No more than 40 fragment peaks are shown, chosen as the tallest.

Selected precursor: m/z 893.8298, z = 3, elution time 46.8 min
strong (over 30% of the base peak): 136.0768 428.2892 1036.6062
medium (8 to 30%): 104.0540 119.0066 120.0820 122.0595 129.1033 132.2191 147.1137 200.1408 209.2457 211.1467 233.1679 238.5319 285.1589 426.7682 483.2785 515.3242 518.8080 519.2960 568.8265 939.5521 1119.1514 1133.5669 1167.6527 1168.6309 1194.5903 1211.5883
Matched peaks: y1 +K (147.1137) | y4 +PAI (428.2892) | y8^2+ (426.7682) | y9 +S (939.5521) | y10 +P (1036.6062) | y10^2+ (518.8080) | y11 +M (1167.6527) | b9^2+ (483.2785) | y1-H2O (129.1033) | int PL (211.1467) | int GVQ (285.1589) | imm. M (104.0540) | imm. Y (136.0768)
Best candidate: NKGVQPLLDAVVDYMPSPLDVPAIK, 90%
Molecular formula: C122H199N29O36S | Theoretical neutral mass: 2678.4353 Da | Mass error: +12.0 ppm | Share of listed intensity explained: 58% | Bond coverage: 7 of 24 | Protein's organism: Acididesulfobacillus acetoxydans

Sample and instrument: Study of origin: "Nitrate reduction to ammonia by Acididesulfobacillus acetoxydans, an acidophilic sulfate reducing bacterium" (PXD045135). The biological material was derived from Acididesulfobacillus acetoxydans. The sample: strain: DSM 29876; material: cells; medium: anoxic basal medium with glycerol and yeast extract; time: mid-exponential phase; treatment: nitrate as electron acceptor (20 mM nitrate). Proteolysis: trypsin. Instrument: Orbitrap Exploris 480 (fragmentation by HCD).